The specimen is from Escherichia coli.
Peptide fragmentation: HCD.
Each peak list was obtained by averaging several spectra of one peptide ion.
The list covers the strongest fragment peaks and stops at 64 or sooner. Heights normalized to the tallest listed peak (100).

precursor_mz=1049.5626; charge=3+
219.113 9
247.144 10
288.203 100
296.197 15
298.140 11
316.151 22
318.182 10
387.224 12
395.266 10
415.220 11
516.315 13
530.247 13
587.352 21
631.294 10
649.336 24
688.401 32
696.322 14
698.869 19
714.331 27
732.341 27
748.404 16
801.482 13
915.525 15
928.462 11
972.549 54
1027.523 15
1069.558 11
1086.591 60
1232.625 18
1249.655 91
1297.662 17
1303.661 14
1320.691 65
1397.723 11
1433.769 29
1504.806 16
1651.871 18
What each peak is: 219.11 internal FA, 247.14 internal VF, 288.20 y2, 296.20 internal PVV, 298.14 b3-18, 316.15 b3, 318.18 internal VFA, 387.22 a4, 395.27 internal PVVV, 415.22 b4, 516.32 y4, 530.25 b5, 587.35 y5, 631.29 b6, 688.40 y6, 714.33 b7-18, 732.34 b7, 801.48 y7, 915.53 y8, 928.46 b9, 972.55 y9, 1027.52 b10, 1069.56 y10-17, 1086.59 y10, 1232.63 y11-17, 1249.66 y11, 1297.66 b13, 1303.66 y12-17, 1320.69 y12, 1433.77 y13, 1504.81 y14, 1651.87 y15
Peptide call: LSDVDTTPVVVNGVVFALAYNGNLTALDLR
Match probability: 99%
Modified residues: none
Bonds covered: 21 of 29
Protein match: Outer membrane protein assembly factor BamB (bamB, P77774)
Location: 244-273
Protein's organism: Escherichia coli
Residues the ladder does not order: L1-D3, P8-V9, V11-G13, L27-D28, L29-R30